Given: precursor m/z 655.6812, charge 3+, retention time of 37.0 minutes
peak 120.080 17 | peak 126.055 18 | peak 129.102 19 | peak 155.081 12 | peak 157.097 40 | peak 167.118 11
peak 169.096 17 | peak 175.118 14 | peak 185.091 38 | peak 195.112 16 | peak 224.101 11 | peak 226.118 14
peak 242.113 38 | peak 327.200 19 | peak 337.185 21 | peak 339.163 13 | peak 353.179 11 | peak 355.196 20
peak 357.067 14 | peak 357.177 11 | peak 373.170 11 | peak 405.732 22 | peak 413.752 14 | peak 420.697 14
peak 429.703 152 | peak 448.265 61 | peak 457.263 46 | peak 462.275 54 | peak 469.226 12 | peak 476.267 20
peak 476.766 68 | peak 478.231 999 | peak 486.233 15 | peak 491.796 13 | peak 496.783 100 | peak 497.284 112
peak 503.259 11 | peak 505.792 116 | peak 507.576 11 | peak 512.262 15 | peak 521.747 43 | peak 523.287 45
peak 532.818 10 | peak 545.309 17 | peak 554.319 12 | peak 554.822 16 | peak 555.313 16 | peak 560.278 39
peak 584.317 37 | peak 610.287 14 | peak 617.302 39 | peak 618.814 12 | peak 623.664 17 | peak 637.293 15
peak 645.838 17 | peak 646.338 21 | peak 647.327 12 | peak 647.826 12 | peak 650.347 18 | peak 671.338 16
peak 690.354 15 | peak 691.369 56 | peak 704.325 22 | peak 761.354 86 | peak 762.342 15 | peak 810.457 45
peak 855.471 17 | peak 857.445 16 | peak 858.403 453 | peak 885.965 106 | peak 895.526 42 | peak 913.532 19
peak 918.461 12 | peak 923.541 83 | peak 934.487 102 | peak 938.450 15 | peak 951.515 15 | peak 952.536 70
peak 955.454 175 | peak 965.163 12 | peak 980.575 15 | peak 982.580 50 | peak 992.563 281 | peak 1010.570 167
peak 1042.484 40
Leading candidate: PPPRPPPALSPPGSGPGSGSR
Estimated confidence: 0.99
Mods: none | Explained intensity: 79% | Taxon: Homo sapiens | Precursor neutral mass: 1964.022 Da | Residues the ladder does not order: P3-R4, P6-A8, P16-S20
Matched peaks:
ion	m/z
y11++	478.231
y10	858.403
b10-H2O	992.563
y11	955.454
b10	1010.570
y10++	429.703
b10++	505.792
b10-NH3++	497.284
y19++	885.965
y20++	934.487
b10-H2O++	496.783
y9	761.354
b9	923.541
b4	448.265
b9++	462.275
a10	982.580
b8	810.457
y12++	521.747
y12	1042.484
internal SP-CO	157.097
y7	617.302
y6	560.278
internal SP	185.091
internal PGS	242.113
y8	704.325
b8++	405.732
internal PA	169.096
b5	545.309
b2	195.112
b11++ M+1	554.822
y1	175.118
y10-H2O++	420.697
internal SPPG	339.163
b11++	554.319
y11-H2O++	469.226
internal PG	155.081
internal PGS-H2O	224.101
a2	167.118

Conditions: Source species: Homo sapiens. Peptides were fragmented with HCD.